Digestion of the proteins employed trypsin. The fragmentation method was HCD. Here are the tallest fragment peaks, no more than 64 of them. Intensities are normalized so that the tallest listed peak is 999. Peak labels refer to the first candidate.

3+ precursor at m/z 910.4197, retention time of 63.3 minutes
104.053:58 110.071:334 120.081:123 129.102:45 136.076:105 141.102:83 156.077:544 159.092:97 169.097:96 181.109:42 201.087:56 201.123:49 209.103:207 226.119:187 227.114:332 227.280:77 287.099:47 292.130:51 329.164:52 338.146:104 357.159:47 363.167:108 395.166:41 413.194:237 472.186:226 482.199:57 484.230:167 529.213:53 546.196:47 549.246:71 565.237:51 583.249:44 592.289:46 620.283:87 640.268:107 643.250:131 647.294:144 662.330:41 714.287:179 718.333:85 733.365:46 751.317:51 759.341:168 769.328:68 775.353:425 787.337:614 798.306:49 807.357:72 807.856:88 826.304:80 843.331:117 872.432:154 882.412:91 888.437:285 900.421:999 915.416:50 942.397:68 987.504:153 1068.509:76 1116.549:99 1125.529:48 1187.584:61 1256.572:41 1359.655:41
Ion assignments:
156.08	y1 +H
227.11	y2 +A
413.19	y3 +W
484.23	y4 +A
647.29	y5 +Y
718.33	y6 +A
775.35	y7 +G
888.44	y8 +I
987.50	y9 +V
1116.55	y10 +E
1187.58	y11 +A
915.42	y18^2
209.10	b2 +AH
338.15	b3 +E
395.17	b4 +G
482.20	b5 +S
583.25	b6 +T
292.13	b6^2
640.27	b7 +G
787.34	b8 +F
900.42	b9 +I
1068.51	b11 +PA
1125.53	b12 +G
1256.57	b13 +M
807.36	b17^2
565.24	b6-18
769.33	b8-18
882.41	b9-18
181.11	a2
759.34	a8
872.43	a9
141.10	int(PA-28)
169.10	int(PA)
201.09	int(AE)
226.12	int(PAG)
287.10	int(DGN)
329.16	int(AWA)
357.16	int(PAGM)
363.17	int(GAYA)
472.19	int(PAGMD)
104.05	M immonium
110.07	H immonium
120.08	F immonium
136.08	Y immonium
159.09	W immonium
807.86	b17^2 13C
Match: AHEGSTGFIPAGMDGNAEVIGAYAWAH
Confidence: 0.99
Calculated monoisotopic mass: 2728.2340 Da | Explained intensity: 85% | Neutral mass: 2728.237 Da | Peptide ends: one end was not made by the enzyme | Order taken from the database: A1-H2, P10-A11, D14-N16